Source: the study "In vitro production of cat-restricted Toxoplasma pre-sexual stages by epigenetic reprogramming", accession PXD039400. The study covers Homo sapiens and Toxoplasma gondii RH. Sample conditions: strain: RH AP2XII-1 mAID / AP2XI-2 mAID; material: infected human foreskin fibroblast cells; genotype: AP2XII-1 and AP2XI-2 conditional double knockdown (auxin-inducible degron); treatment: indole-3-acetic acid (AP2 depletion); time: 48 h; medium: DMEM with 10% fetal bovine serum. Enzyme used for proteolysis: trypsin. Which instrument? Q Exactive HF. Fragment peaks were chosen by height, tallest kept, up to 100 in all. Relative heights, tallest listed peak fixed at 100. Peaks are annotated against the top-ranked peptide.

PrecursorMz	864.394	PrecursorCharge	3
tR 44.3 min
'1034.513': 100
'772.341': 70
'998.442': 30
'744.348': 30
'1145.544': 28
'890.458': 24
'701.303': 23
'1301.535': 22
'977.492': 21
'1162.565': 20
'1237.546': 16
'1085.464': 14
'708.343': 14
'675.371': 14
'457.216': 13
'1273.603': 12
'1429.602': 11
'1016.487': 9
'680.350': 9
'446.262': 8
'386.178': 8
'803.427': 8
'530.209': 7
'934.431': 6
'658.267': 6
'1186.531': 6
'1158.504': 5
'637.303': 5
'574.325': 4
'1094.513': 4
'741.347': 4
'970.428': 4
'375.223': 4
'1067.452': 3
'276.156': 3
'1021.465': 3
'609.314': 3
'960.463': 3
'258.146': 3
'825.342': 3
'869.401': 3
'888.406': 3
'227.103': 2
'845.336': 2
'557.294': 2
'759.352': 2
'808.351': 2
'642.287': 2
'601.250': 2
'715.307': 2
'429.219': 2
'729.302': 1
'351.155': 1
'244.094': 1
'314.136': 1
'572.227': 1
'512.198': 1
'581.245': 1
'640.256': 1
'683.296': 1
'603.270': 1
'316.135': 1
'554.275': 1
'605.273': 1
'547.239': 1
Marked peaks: 276.156 = y2 +EK | 375.223 = y3 +V | 446.262 = y4 +A | 574.325 = y5 +Q | 675.371 = y6 +T | 803.427 = y7 +Q | 890.458 = y8 +S | 977.492 = y9 +S | 1034.513 = y10 +G | 1162.565 = y11 +Q | 386.178 = b4 | 457.216 = b5 +A | 554.275 = b6 +P | 701.303 = b7 +M[+15.9949] | 351.155 = b7^2 | 772.341 = b8 +A | 869.401 = b9 +P | 998.442 = b10 +E | 1085.464 = b11 +S | 1186.531 = b12 +T | 1301.535 = b13 +D | 1429.602 = b14 +Q | 715.307 = b14^2 | 1158.504 = b23^2 | 258.146 = y2-H2O | 557.294 = y5-NH3 | 960.463 = y9-NH3 | 1016.487 = y10-H2O | 1145.544 = y11-NH3 | 1273.603 = y12-NH3 | 637.303 = y12-NH3^2 | 1094.513 = y21-H2O^2 | 683.296 = b7-H2O | 708.343 = b8-CH4SO | 1021.465 = b11-CH4SO | 1067.452 = b11-H2O | 1237.546 = b13-CH4SO | 429.219 = a5 | 744.348 = a8 | 227.103 = internal-PE | 244.094 = internal-DQ | 314.136 = internal-PES | 316.135 = internal-APM[+15.9949] | 530.209 = internal-PESTD | 658.267 = internal-PESTDQ
Top hit: GRGDAPM[+15.9949]APESTDQQGSSQTQAVEK
Est. probability: 99%
Modifications: oxidation on M7
Elemental formula: C102H167N33O44S
Calculated mass: 2590.1565 Da
Source protein: MIF4G domain-containing protein (BN1205_016290, B9Q5H6)
Position in protein: 1018-1042
Organism: Toxoplasma gondii
Observed mass: 2590.160 Da